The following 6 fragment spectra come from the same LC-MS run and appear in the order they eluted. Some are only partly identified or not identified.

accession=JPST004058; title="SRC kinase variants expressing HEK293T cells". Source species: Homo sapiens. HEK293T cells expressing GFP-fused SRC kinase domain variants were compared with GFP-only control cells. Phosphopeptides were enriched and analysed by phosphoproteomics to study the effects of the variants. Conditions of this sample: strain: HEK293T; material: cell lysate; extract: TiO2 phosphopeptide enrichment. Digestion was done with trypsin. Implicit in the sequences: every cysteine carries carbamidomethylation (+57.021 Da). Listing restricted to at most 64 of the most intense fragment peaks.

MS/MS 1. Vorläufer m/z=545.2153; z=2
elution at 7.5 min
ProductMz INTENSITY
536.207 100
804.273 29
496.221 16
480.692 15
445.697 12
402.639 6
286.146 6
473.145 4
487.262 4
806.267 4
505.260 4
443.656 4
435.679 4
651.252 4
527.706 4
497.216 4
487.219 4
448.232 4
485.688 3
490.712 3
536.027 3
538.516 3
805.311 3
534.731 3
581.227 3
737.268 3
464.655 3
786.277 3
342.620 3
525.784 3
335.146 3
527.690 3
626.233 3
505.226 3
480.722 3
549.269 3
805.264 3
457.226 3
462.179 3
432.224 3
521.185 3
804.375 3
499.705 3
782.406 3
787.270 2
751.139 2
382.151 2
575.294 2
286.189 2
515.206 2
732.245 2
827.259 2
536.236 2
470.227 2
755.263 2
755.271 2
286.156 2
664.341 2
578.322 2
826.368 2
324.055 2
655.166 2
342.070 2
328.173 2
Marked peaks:
m/z 286.156: b2
m/z 335.146: y2
m/z 402.639: y5++
m/z 480.692: y6++
m/z 496.221: precursor-H3PO4++
m/z 536.207: precursor-H2O++
m/z 626.233: b4
m/z 737.268: b5-H2O
m/z 755.271: b5
m/z 786.277: y5-H2O
m/z 804.273: y5
Possible sequences:
1) ERPY(+79.97)ECR	fairly high
Mass error: +4.6 ppm; Bond coverage: 4 of 6; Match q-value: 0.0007; Observed mass: 1088.416 Da; Stretches of unproven order: P3-Y4, C6-R7

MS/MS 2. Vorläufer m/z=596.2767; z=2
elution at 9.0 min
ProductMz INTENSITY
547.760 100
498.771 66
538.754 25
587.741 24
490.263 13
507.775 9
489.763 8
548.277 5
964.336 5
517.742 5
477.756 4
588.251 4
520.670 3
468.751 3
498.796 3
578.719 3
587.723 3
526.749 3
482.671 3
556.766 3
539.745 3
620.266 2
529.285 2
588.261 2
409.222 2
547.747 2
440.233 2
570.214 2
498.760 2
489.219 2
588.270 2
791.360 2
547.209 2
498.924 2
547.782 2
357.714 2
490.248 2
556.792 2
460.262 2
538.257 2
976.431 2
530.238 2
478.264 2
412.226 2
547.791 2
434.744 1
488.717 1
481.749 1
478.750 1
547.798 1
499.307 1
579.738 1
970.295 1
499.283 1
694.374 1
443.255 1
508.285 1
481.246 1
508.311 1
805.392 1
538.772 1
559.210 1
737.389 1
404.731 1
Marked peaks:
m/z 488.717: y9++
m/z 530.238: b5
m/z 976.431: y9
Possible sequences:
1) SKCGPVGSDER	low
Observed mass: 1190.539 Da

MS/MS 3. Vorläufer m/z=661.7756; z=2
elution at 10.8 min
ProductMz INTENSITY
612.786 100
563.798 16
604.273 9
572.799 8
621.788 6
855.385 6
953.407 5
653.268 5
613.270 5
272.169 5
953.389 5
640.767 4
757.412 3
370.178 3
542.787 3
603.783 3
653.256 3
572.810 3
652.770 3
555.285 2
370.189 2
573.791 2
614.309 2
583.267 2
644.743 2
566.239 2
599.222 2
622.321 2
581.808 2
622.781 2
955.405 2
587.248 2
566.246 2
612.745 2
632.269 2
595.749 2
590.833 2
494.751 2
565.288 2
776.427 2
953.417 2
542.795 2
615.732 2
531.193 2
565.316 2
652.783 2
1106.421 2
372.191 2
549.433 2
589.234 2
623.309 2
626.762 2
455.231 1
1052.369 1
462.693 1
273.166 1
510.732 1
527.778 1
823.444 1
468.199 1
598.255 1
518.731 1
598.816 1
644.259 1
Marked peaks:
m/z 272.169: y2
m/z 273.166: a3
m/z 370.178: b4-H3PO4
m/z 531.193: y8-H2O++
m/z 612.786: precursor-H3PO4++
m/z 652.770: precursor-H2O++
m/z 653.256: precursor-NH3++
m/z 757.412: y6-H3PO4
m/z 855.385: y6
m/z 953.407: b8-H3PO4
Possible sequences:
1) SRGS(+79.97)PRYS(+79.97)PR	very low
2) S(+79.97)RGSPRYS(+79.97)PR	very low
Positional isomers that this scan does not fully resolve.
Observed mass: 1321.537 Da

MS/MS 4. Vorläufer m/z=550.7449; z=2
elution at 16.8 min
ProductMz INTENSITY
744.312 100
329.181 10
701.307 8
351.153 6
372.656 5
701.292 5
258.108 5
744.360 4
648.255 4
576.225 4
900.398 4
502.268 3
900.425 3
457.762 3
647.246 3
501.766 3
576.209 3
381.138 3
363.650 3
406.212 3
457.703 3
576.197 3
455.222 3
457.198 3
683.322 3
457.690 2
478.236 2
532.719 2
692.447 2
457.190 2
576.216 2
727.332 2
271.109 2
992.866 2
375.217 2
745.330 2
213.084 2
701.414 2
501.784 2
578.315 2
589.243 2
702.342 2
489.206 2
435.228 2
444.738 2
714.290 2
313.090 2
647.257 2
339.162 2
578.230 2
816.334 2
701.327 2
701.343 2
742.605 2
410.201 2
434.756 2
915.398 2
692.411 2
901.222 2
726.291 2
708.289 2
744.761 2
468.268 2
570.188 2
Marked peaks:
m/z 258.108: b3
m/z 339.162: b4-H2O
m/z 363.650: y6-H2O++
m/z 372.656: y6++
m/z 576.216: y4
m/z 647.257: y5
m/z 726.291: y6-H2O
m/z 744.312: y6
m/z 900.398: y8
Possible sequences:
1) AEGVPASAY(+79.97)R	fairly high
2) AEGVPAS(+79.97)AYR	very low
Positional isomers that this scan does not fully resolve.
Mass error: +4.8 ppm; Bond coverage: 5 of 9; Organism: Homo sapiens; Observed mass: 1099.475 Da; Stretches of unproven order: A1-E2, S7-R10

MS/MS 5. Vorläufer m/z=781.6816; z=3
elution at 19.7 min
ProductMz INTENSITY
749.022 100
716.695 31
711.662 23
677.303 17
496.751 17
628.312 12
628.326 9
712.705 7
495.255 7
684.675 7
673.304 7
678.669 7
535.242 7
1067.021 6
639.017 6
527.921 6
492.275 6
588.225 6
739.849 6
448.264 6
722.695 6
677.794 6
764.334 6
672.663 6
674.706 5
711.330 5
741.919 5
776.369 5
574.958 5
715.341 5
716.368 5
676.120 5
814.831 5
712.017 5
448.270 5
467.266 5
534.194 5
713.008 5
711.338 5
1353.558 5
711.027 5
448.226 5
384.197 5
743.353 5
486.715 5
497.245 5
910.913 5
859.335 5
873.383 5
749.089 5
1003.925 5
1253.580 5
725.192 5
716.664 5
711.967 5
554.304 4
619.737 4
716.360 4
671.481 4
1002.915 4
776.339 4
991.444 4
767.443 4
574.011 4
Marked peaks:
m/z 384.197: y6++
m/z 448.226: y7++
m/z 495.255: b5-H2O
m/z 496.751: y8++
m/z 628.312: y11-H3PO4++
m/z 677.303: y11++
m/z 715.341: y13-H3PO4++
m/z 749.022: precursor-H3PO4+++
m/z 764.334: y13++
m/z 1002.915: y18++
m/z 1253.580: b13-H3PO4
Possible sequences:
1) LPQSSSSESSPPS(+79.97)PQPTKVS(+79.97)R	low
2) LPQSSSSESSPPS(+79.97)PQPT(+79.97)KVSR	very low
Positional isomers that this scan does not fully resolve.
Organism: Homo sapiens; Observed mass: 2342.023 Da

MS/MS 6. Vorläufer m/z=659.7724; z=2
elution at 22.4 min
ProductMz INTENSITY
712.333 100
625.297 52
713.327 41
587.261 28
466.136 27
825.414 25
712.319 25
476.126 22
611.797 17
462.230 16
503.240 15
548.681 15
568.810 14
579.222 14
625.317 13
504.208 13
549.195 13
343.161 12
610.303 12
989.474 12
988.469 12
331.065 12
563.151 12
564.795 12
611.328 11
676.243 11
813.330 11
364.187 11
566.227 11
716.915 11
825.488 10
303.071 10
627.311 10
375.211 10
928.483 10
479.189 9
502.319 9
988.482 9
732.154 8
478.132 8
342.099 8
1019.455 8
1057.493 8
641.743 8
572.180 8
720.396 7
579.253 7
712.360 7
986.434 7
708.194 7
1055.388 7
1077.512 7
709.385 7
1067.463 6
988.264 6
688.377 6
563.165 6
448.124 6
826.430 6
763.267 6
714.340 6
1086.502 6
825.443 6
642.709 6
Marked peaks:
m/z 303.071: a2
m/z 331.065: b2
m/z 364.187: int(SYI)
m/z 462.230: y4
m/z 466.136: a3
m/z 476.126: b3-H2O
m/z 479.189: int(YSNN)
m/z 625.297: y5
m/z 676.243: b5-H2O
m/z 712.319: y6
m/z 825.414: y7
m/z 988.469: y8
m/z 989.474: y8 M+1
m/z 1057.493: y9-H2O
Possible sequences:
1) Y(+79.97)SYISYSNNK	medium
2) YS(+79.97)YISYSNNK	very low
Positional isomers that this scan does not fully resolve.
Organism: Homo sapiens; Observed mass: 1317.530 Da